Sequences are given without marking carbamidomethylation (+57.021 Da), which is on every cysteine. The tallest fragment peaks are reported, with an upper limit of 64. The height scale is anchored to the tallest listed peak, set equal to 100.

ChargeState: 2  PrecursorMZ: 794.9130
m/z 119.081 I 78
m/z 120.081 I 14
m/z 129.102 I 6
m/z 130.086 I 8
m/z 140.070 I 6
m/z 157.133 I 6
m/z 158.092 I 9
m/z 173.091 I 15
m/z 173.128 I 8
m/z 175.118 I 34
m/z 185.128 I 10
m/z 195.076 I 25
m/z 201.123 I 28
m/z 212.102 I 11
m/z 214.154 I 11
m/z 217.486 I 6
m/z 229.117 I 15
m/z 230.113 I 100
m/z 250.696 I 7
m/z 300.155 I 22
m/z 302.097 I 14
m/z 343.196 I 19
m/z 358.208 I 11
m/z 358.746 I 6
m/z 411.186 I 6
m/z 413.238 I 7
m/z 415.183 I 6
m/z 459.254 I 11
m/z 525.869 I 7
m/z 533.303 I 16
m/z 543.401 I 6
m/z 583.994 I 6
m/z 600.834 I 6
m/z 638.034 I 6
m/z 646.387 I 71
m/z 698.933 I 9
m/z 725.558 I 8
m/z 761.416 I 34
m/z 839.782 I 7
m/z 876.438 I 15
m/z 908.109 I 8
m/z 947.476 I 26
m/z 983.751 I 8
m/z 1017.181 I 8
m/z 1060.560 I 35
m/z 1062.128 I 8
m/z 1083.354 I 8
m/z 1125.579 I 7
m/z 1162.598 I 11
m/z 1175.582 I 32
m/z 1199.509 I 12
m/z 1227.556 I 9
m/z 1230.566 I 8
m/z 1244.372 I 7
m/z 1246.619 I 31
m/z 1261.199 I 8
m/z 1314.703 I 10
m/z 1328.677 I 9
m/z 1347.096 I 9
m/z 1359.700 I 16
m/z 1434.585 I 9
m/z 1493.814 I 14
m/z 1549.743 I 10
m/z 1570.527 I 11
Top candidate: TQLAN[+0.9840]LADDIGTSIR (very strong)
Explained intensity: 59%
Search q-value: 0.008
Organism: Mytilus galloprovincialis
Neutral mass: 1587.811 Da
Labelled peaks: 175.118 -> y1, 533.303 -> y5, 646.387 -> y6, 761.416 -> y7, 876.438 -> y8, 947.476 -> y9, 1060.560 -> y10, 1175.582 -> y11, 1246.619 -> y12, 1359.700 -> y13, 230.113 -> b2, 343.196 -> b3, 158.092 -> y1-NH3, 358.208 -> y3-NH3, 459.254 -> y4-NH3, 212.102 -> b2-H2O, 157.133 -> int LA-CO, 173.128 -> int SI-CO, 185.128 -> int LA, 201.123 -> int SI, 229.117 -> int N[+0.9840]L, 300.155 -> int LAN[+0.9840], 302.097 -> int ADD, 413.238 -> int LAN[+0.9840]L, 415.183 -> int N[+0.9840]LAD

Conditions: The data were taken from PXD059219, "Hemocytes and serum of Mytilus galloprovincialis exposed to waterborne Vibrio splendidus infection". Species sampled: Mytilus galloprovincialis. The sample: run type: fraction series; material: hemocytes; tmt mix: 5 control and 5 Vibrio splendidus infected pools; fraction: high pH fraction 1. Digestion protease: trypsin. Spectra from LTQ Orbitrap Elite.